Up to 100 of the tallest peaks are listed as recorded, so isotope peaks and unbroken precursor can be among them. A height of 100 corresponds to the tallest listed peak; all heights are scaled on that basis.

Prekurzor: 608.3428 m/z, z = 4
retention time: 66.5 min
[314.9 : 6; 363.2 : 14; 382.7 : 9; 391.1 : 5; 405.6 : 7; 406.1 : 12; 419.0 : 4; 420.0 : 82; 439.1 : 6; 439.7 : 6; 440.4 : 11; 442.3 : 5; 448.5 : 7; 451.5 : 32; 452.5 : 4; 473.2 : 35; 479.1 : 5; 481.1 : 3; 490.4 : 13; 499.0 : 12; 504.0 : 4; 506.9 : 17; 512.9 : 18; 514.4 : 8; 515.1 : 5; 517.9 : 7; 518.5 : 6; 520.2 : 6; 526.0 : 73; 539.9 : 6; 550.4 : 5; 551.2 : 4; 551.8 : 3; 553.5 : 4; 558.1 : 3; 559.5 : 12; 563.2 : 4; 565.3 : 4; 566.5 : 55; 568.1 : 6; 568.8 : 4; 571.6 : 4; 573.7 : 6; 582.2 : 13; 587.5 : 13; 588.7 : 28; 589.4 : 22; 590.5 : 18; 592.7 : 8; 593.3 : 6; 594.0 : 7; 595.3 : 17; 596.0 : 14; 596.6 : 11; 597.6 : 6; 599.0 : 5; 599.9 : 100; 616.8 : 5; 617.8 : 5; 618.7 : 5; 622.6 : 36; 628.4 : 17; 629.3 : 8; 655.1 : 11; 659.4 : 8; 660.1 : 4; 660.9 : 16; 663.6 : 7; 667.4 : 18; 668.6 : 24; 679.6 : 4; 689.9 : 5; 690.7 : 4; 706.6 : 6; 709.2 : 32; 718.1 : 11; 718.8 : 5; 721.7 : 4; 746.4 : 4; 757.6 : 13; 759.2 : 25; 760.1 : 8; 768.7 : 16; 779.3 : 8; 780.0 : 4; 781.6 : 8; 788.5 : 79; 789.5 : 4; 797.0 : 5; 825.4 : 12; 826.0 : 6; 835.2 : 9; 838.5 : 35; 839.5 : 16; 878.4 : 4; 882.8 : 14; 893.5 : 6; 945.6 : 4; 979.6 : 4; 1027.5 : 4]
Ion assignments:
mz,ion
420.0,b5^2
566.5,y2
838.5,b5
451.5,y1
709.2,b11-18^2
668.6,b10^2
667.4,y3
628.4,b3
768.7,b12^2
839.5,b5 isotope
882.8,b14^2
825.4,b13^2
559.5,b8-18^2
718.1,b11^2
781.6,y4
629.3,b3 isotope
442.3,b1
452.5,y1 isotope
Putative peptide: [+304.2071]-HGEPIPVTVTVTNNTDK[+304.2071] (confident)
Intensity explained: 30% | Observed mass: 2429.342 Da | Cleavage: one end was not made by the enzyme | Stretches of unproven order: G2-E3, P4-I5, P6-T10

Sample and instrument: Sample organism: Mus musculus. The sample: material: retina; mixed conditions: nine mouse strains at 4, 12 and 18 months, both sexes, plus pooled carrier channel. Proteolysis: trypsin. Note that the data were acquired on Orbitrap Eclipse with CID fragmentation. Fragment tolerance: 0.5 m/z.